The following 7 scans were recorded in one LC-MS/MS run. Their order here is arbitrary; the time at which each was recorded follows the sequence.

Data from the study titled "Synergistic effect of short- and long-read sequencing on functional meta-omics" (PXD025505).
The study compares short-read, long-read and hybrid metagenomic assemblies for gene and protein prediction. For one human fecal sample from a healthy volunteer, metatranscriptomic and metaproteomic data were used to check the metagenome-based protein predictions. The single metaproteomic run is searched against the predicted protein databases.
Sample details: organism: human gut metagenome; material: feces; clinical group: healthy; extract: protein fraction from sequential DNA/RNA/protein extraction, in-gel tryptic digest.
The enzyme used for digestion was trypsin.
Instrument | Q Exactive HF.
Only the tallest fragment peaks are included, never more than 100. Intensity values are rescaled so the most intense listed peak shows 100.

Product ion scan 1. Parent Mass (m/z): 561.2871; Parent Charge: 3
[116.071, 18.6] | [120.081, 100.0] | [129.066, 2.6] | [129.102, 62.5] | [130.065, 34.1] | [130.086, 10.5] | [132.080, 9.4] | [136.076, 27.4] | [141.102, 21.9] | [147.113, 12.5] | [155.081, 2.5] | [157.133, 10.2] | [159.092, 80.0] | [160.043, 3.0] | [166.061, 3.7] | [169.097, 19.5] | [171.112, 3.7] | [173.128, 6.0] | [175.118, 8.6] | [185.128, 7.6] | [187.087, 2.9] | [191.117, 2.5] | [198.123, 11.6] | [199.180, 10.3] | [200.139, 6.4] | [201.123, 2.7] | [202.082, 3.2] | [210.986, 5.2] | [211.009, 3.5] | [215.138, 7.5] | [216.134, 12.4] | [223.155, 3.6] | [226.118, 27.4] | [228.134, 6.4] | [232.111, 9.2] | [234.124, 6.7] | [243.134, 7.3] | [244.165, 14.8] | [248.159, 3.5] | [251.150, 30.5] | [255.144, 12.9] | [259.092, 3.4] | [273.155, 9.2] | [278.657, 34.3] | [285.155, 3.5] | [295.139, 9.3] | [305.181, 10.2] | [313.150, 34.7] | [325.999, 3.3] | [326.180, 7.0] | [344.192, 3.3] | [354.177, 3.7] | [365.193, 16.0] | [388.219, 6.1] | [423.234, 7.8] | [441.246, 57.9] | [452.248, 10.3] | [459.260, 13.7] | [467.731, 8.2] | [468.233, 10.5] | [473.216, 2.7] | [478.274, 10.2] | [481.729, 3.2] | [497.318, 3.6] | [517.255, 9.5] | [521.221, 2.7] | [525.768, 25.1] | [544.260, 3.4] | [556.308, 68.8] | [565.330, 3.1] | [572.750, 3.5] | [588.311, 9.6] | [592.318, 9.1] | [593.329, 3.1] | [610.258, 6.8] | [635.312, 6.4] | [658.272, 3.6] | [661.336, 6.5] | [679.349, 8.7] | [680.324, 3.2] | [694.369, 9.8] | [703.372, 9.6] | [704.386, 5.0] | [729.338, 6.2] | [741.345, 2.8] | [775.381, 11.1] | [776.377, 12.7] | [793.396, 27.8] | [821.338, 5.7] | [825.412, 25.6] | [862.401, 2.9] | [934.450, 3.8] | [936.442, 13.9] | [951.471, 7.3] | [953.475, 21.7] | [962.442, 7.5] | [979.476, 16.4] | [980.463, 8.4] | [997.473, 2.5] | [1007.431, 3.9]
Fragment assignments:
116.071,y1 +P
244.165,y2 +K
388.219,y4 +GS
459.260,y5 +A
556.308,y6 +P
278.657,y6++
703.372,y7 +F
251.150,b2 +LH
365.193,b3 +N
478.274,b4 +L
592.318,b5 +N
679.349,b6 +S
793.396,b7 +N
979.476,b8 +W
441.246,y5-H2O
661.336,b6-H2O
775.381,b7-H2O
776.377,b7-NH3
962.442,b8-NH3
481.729,b8-NH3++
223.155,a2
129.066,internal AG
141.102,internal PA-CO
169.097,internal PA
198.123,internal SK-H2O
200.139,internal NL-CO
202.082,internal NS
216.134,internal SK
226.118,internal PAG
228.134,internal NL
255.144,internal GSK-H2O
273.155,internal GSK
313.150,internal PAGS
344.192,internal AGSK
120.081,imm F
159.092,imm W
Suggested sequence: LHNLNSNWFPAGSKP [0.99]
Recorded at 51.9 min

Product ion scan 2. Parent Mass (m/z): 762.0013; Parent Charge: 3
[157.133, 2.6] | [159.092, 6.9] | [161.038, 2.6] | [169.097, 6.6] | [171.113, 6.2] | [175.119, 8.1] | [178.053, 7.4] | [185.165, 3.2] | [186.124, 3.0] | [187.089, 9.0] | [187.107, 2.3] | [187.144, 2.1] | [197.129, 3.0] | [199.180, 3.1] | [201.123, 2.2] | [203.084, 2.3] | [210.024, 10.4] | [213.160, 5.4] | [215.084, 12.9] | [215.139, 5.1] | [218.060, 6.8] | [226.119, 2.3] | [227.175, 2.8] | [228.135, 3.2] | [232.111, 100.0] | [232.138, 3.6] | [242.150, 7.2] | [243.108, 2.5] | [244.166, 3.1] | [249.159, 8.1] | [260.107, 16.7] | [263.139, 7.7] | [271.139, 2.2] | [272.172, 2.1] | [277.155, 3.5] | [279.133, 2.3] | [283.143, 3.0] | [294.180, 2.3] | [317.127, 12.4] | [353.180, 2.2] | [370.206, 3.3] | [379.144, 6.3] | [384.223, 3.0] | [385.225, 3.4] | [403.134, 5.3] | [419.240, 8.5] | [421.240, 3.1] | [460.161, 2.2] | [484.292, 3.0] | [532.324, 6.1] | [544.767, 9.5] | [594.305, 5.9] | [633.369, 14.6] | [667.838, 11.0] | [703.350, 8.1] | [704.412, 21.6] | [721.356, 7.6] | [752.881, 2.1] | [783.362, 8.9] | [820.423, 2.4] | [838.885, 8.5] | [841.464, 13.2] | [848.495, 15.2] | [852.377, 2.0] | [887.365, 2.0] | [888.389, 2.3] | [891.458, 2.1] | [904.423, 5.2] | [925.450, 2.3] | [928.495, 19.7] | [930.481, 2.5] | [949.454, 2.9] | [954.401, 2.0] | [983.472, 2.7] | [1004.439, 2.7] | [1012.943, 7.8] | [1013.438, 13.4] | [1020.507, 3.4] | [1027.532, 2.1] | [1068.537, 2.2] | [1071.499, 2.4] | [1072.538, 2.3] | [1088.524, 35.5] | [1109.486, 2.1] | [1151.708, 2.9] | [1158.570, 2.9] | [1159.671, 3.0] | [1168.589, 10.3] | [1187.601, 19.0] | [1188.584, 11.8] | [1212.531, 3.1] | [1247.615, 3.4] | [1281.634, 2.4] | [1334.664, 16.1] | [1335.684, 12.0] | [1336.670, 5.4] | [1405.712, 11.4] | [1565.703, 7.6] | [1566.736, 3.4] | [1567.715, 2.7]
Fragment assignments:
263.139,y2 +PF
419.240,y3 +R
532.324,y4 +I
633.369,y5 +T
704.412,y6 +A
841.464,y7 +H
421.240,y7++
928.495,y8 +S
1088.524,y9 +C(+57.02)
544.767,y9++
1187.601,y10 +V
594.305,y10++
1334.664,y11 +F
667.838,y11++
1405.712,y12 +A
703.350,y12++
783.362,y13++ +C(+57.02)
904.423,y15++ +NQ
1012.943,y17++ +GC(+57.02)
260.107,b2 +C(+57.02)V
317.127,b3 +G
1071.499,y9-NH3
838.885,y14-NH3++
1004.439,y17-NH3++
232.111,a2
187.144,internal TI-CO
197.129,internal TI-H2O
215.139,internal TI
218.060,internal GC(+57.02)
243.108,internal NQ
379.144,internal C(+57.02)AF
460.161,internal GC(+57.02)NQ
1013.438,y17++ M+1
Suggested sequence: C(+57.02)VGC(+57.02)NQC(+57.02)AFVC(+57.02)SHATIRPF [0.99]
Recorded at 58.5 min

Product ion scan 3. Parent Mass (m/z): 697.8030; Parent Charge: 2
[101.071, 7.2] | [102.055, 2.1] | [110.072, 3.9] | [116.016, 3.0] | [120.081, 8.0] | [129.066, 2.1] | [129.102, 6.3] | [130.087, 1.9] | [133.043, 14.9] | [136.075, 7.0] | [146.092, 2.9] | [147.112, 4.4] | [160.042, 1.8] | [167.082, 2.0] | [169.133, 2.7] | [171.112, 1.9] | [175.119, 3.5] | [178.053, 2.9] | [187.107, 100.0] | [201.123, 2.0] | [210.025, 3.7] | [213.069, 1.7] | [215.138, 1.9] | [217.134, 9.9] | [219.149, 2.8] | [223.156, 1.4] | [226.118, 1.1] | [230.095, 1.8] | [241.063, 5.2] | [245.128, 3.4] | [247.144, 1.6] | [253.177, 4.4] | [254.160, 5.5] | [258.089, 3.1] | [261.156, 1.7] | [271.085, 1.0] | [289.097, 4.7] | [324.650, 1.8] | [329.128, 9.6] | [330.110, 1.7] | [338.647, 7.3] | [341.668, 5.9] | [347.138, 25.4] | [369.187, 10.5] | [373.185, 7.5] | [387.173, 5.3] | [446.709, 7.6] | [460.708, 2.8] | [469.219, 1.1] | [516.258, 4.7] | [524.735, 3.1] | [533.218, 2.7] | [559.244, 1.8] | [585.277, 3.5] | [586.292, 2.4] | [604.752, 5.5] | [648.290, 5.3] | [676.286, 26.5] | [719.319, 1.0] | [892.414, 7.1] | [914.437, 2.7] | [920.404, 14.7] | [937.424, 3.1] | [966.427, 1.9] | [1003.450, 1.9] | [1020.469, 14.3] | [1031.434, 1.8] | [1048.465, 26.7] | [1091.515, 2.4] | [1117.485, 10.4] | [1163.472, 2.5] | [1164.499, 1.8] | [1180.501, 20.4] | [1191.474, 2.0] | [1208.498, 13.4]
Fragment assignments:
187.107,y2 +PA
347.138,y3 +C(+57.02)
719.319,y6 +PFQ
254.160,b2 +RP
369.187,b3 +D
516.258,b4 +F
676.286,b5 +C(+57.02)
338.647,b5++
387.173,b6++ +P
920.404,b7 +F
460.708,b7++
1048.465,b8 +Q
524.735,b8++
1208.498,b9 +C(+57.02)
604.752,b9++
329.128,y3-H2O
1031.434,b8-NH3
1191.474,b9-NH3
648.290,a5
892.414,a7
1020.469,a8
1180.501,a9
217.134,internal PF-CO
230.095,internal C(+57.02)P-CO
245.128,internal PF
258.089,internal C(+57.02)P
289.097,internal QC(+57.02)
373.185,internal PFQ
533.218,internal C(+57.02)PFQ
101.071,imm Q
120.081,imm F
133.043,imm C(cam)
Suggested sequence: RPDFC(+57.02)PFQC(+57.02)PA [0.99]
Recorded at 57.1 min

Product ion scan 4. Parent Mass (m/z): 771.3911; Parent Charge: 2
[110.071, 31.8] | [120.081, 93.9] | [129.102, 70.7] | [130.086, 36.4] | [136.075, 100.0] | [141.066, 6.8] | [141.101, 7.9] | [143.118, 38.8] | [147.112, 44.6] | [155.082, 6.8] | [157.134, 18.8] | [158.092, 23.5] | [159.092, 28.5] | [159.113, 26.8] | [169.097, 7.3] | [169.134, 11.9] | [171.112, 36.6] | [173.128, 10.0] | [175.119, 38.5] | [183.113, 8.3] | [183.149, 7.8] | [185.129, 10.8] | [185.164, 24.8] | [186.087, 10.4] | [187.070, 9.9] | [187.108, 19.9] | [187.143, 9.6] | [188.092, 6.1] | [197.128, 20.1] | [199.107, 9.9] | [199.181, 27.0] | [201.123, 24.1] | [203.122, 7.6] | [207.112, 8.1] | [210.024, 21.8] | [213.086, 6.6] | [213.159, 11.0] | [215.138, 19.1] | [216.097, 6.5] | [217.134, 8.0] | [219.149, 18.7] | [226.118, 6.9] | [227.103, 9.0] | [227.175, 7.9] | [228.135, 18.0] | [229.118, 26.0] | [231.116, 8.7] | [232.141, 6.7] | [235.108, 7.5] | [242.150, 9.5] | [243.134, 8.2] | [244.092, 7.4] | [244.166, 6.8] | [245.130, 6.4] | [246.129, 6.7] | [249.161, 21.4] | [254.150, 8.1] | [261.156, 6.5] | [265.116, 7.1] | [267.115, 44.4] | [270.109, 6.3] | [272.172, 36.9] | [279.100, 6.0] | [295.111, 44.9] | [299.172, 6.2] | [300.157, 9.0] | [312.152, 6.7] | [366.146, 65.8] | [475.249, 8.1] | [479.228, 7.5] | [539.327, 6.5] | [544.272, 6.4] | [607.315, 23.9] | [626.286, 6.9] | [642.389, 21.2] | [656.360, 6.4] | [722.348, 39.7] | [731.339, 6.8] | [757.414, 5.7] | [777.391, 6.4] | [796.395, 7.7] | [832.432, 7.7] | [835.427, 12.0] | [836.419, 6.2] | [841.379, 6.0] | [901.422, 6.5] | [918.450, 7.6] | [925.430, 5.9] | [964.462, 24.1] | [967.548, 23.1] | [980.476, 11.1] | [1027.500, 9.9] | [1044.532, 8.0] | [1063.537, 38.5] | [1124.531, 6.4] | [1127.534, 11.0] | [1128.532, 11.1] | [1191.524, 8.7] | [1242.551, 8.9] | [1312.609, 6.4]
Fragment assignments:
147.112,y1 +K
607.315,y5
722.348,y6 +N(+0.98)
835.427,y7 +I
964.462,y8 +E
1063.537,y9 +V
295.111,b2 +MY
366.146,b3 +A
479.228,b4 +I
129.102,y1-H2O
130.086,y1-NH3
267.115,a2
120.081,imm F
136.075,imm Y
Suggested sequence: MYAIVEIN(+0.98)GQQFK [0.99]
Recorded at 71.6 min

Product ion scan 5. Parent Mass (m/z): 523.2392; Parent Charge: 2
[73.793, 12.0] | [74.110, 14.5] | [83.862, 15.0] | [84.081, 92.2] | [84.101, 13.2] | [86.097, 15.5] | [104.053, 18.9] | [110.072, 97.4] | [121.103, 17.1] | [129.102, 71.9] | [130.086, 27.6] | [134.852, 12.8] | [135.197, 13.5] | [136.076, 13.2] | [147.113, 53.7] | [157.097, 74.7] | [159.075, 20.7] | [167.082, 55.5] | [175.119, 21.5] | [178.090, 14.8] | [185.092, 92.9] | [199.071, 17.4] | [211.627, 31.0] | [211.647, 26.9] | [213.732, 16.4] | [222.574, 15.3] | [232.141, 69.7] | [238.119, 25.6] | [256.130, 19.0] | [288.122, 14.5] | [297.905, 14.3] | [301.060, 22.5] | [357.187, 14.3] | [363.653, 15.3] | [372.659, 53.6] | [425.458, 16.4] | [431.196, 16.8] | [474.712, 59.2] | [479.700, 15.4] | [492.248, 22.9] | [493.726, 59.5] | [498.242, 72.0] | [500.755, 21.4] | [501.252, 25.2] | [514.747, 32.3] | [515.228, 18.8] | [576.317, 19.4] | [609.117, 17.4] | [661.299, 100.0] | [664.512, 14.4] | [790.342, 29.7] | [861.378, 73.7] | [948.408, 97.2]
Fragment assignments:
175.119,y1 +R
232.141,y2 +G
498.242,y4 +HE
661.299,y5 +Y
790.342,y6 +E
861.378,y7 +A
431.196,y7++
474.712,y8++ +S
185.092,b2 +PS
256.130,b3 +A
167.082,b2-H2O
238.119,b3-H2O
157.097,a2
159.075,internal SA
110.072,imm H
136.076,imm Y
Suggested sequence: PSAEYHEGR [0.99]
Recorded at 12.5 min

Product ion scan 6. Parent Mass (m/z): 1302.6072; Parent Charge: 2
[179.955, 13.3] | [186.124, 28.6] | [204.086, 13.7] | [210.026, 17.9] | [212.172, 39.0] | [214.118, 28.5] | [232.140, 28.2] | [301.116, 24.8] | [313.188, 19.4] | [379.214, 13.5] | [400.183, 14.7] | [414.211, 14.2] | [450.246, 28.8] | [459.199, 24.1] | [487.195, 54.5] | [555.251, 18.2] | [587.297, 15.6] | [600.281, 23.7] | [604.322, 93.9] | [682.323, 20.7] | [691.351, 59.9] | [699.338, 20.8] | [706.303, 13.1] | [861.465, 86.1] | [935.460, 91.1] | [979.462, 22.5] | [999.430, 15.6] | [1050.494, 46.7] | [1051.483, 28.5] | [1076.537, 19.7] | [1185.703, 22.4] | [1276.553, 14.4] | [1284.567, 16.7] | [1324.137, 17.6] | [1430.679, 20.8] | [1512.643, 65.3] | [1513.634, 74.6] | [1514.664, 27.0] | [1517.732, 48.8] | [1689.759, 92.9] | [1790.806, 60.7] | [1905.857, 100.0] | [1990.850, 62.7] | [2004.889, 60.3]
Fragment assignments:
604.322,y5
691.351,y6 +S
861.465,y8 +GL
1076.537,y10 +SQ
1430.679,y13 +EPQ
1517.732,y14 +S
1689.759,y16 +GD
1790.806,y17 +T
1905.857,y18 +D
2004.889,y19 +V
301.116,b3 +ADN
487.195,b4 +W
600.281,b5 +L
699.338,b6 +V
587.297,y5-NH3
1050.494,y20-H2O++
682.323,b6-NH3
459.199,a4
414.211,internal NWL
Suggested sequence: ADNWLVDTGDSEPQSQGLSPFGQR [0.98]
Recorded at 82.1 min

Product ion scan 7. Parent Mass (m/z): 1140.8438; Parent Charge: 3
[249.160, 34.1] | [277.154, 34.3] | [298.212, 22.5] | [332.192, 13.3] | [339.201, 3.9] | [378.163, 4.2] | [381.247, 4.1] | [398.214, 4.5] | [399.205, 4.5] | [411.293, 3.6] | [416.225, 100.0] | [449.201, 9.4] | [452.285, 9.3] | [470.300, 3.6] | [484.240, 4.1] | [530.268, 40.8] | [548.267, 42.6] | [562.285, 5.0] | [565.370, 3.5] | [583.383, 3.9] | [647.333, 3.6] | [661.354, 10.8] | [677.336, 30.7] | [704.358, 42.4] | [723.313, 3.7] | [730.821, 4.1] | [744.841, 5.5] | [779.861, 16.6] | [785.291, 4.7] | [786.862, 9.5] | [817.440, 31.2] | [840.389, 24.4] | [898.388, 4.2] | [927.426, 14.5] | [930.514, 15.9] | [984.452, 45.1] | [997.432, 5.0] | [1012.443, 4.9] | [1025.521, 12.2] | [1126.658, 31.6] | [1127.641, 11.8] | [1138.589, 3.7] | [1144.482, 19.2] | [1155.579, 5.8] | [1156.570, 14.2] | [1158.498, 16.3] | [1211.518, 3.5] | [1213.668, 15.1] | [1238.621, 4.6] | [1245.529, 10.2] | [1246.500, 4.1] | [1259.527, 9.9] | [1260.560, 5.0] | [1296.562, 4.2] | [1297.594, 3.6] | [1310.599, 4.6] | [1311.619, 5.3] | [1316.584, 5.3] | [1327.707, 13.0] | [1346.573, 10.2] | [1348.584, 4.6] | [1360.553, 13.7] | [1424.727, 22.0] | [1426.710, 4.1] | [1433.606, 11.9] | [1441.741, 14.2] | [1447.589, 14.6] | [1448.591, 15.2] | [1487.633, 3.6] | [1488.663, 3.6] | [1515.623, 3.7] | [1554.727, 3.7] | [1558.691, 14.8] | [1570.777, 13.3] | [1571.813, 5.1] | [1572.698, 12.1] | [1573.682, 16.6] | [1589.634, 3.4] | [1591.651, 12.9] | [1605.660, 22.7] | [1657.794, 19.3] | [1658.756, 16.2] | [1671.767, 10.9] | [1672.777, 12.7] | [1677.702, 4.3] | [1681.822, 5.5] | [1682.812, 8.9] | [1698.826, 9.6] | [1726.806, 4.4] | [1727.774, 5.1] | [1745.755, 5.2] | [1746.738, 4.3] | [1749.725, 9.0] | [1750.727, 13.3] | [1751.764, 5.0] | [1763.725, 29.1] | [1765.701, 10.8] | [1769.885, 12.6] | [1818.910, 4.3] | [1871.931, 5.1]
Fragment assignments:
416.225,y4
530.268,y5 +N
677.336,y6 +F
927.426,y8 +SY
984.452,y9 +G
1144.482,y10 +C(+57.02)
1245.529,y11 +T
1360.553,y12 +S(+27.99)
1447.589,y13 +S
1605.660,y15 +GT
1763.725,y17 +SA
277.154,b2 +IY
562.285,b5 +VDA
661.354,b6 +V
1156.570,b10
779.861,b14++
398.214,y4-H2O
1726.806,b16-H2O
1727.774,b16-NH3
249.160,a2
378.163,internal YVD
449.201,internal YVDA
1448.591,y13 M+1
Suggested sequence: IYVDAVINHMC(+57.02)GNAVSAGTSS(+27.99)TC(+57.02)GSYFNPGSR [0.85]
Recorded at 76.8 min